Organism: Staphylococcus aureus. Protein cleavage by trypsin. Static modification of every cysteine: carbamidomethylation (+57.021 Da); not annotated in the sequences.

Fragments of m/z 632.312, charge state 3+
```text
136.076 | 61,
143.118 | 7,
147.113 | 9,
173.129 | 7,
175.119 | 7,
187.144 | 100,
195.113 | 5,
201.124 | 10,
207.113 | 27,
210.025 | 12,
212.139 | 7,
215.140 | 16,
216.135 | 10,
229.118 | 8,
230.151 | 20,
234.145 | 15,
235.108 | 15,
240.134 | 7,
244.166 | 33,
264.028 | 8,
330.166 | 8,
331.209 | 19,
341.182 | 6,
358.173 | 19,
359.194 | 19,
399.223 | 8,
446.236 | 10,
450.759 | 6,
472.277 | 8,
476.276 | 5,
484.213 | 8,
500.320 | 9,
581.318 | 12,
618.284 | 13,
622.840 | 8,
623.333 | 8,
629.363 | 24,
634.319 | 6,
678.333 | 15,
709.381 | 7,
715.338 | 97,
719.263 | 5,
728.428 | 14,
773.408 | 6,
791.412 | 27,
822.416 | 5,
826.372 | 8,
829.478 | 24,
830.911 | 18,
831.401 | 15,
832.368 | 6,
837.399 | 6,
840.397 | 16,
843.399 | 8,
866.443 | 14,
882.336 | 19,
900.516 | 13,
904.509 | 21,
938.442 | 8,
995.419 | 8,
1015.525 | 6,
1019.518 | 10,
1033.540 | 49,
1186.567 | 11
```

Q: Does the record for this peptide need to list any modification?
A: Negative.

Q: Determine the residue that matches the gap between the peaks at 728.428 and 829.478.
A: Measured gap 101.050 versus residue mass 101.048: a match to threonine (T).

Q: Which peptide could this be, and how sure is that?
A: YADECKDIATVEQKPK
Confidence: 0.99
Alternative assignments: none

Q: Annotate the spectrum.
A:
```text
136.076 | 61 Y immonium,
143.118 | 7 unassigned,
147.113 | 9 y1,
173.129 | 7 unassigned,
175.119 | 7 unassigned,
187.144 | 100 unassigned,
195.113 | 5 unassigned,
201.124 | 10 unassigned,
207.113 | 27 a2,
210.025 | 12 unassigned,
212.139 | 7 unassigned,
215.140 | 16 unassigned,
216.135 | 10 unassigned,
229.118 | 8 unassigned,
230.151 | 20 unassigned,
234.145 | 15 unassigned,
235.108 | 15 b2,
240.134 | 7 unassigned,
244.166 | 33 y2,
264.028 | 8 unassigned,
330.166 | 8 unassigned,
331.209 | 19 unassigned,
341.182 | 6 unassigned,
358.173 | 19 unassigned,
359.194 | 19 unassigned,
399.223 | 8 unassigned,
446.236 | 10 unassigned,
450.759 | 6 y8²⁺,
472.277 | 8 unassigned,
476.276 | 5 unassigned,
484.213 | 8 unassigned,
500.320 | 9 y4,
581.318 | 12 unassigned,
618.284 | 13 unassigned,
622.840 | 8 unassigned,
623.333 | 8 unassigned,
629.363 | 24 y5,
634.319 | 6 unassigned,
678.333 | 15 unassigned,
709.381 | 7 unassigned,
715.338 | 97 unassigned,
719.263 | 5 unassigned,
728.428 | 14 y6,
773.408 | 6 y13²⁺,
791.412 | 27 unassigned,
822.416 | 5 y14-NH3²⁺,
826.372 | 8 b14²⁺,
829.478 | 24 y7,
830.911 | 18 y14²⁺,
831.401 | 15 unassigned,
832.368 | 6 unassigned,
837.399 | 6 unassigned,
840.397 | 16 unassigned,
843.399 | 8 unassigned,
866.443 | 14 y15²⁺,
882.336 | 19 b7,
900.516 | 13 y8,
904.509 | 21 unassigned,
938.442 | 8 unassigned,
995.419 | 8 b8,
1015.525 | 6 unassigned,
1019.518 | 10 unassigned,
1033.540 | 49 unassigned,
1186.567 | 11 unassigned
```
Probable second peptide in the scan: TIDYSKTEIQPGDDVGR (3+), giving y1 at 175.119 | b2 at 215.140 | b3 at 330.166 | y3 at 331.209 | y4 at 446.236 | y6 at 618.284 | y7 at 715.338 | y8 at 843.399 | b8 at 938.442 | y11 at 1186.567